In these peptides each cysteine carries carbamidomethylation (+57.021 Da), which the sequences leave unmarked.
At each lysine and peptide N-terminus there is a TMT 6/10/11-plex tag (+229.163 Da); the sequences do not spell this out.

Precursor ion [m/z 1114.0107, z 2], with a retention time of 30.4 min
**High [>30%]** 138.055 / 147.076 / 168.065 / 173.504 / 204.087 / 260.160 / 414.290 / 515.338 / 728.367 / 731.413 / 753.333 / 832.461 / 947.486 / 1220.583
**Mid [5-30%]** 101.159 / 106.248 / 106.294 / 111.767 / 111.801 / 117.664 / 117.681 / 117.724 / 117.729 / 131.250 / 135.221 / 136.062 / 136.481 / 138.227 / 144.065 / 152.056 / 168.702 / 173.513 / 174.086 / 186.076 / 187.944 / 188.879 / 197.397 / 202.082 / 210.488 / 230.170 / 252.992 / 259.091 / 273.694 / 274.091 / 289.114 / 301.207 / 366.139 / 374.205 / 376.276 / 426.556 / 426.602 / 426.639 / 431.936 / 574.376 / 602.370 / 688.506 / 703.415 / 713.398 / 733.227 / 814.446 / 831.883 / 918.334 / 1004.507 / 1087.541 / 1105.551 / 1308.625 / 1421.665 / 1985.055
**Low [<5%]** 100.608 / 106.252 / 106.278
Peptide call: ALTSETN[Deamidated]GTDSNGSNSSNIQ
P(correct): 0.99
Elemental formula: C84[13C]4H144N25[15N]O41; Calculated mass: 2226.0087 Da; Precursor error: -0.8 ppm; Intensity explained: 52%; Backbone bonds with an ion: 14 of 19; Source protein: Protein phosphatase 3 catalytic subunit alpha (PPP3CA, Q08209); Position in protein: 502-521; Taxon: Homo sapiens; Precursor neutral mass: 2226.007 Da; Stretches of unproven order: S11-N12, G13-S17
Peak identities: b5 731.413, b7 947.486, b6 832.461, y1 147.076, b3 515.338, b2 414.290, y2 260.160, b10 1220.583, b1 301.207, b8 1004.507, internal SN 202.082, whole tag 230.170, b12 1421.665, b4 602.370, internal SNS 289.114, b5-H2O 713.398, y3 374.205, a5 703.415, b9-H2O 1087.541, b6-H2O 814.446, b9 1105.551, a4 574.376, internal SN-CO 174.086

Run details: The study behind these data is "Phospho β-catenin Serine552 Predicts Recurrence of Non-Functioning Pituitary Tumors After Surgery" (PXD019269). Sampled organism(s): Homo sapiens. Experimental condition: material: pituitary tumour tissue; clinical group: non-functioning pituitary tumour; extract: TiO2 phosphopeptide enrichment; tmt channels: non-invasive/non-recurrent (126), invasive (127, 129), recurrent (130); fraction: bRPLC fraction 9. Peptides were produced with trypsin as the protease. Instrument = LTQ Orbitrap; fragmentation = HCD.